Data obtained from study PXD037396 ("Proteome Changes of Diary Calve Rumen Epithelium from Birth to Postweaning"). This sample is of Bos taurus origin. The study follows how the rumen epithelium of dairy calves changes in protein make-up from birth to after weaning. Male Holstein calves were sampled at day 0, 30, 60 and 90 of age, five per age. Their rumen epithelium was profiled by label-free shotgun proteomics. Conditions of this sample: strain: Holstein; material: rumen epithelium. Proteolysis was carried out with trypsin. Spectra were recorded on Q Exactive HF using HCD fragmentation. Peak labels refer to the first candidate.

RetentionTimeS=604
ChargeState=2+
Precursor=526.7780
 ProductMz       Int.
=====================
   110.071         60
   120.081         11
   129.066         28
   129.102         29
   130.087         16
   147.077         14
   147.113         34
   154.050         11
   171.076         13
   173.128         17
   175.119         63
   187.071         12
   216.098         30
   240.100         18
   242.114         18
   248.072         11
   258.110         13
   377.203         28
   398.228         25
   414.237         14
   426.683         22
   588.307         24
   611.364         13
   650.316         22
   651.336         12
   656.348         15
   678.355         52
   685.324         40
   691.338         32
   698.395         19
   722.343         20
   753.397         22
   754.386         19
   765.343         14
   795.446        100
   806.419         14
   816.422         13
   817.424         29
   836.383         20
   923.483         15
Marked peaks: 175.119 [y1 +R]; 611.364 [y5]; 698.395 [y6 +S]; 795.446 [y7 +P]; 398.228 [y7++]; 258.110 [b2 +EQ]; 240.100 [b2-H2O]; 110.071 [imm H]
Shortlist:
1. EQPSSIVHR	0.99
PTMs: none
Molecular formula: C44H73N15O15
Calculated mass: 1051.5411 Da
Mass error: +0.4 ppm
Intensity explained: 32%
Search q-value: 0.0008
Protein: EGF-containing fibulin-like extracellular matrix protein 2 (EFEMP2, A0A3Q1MN12)
Protein positions: 451-459
Precursor neutral mass: 1051.541 Da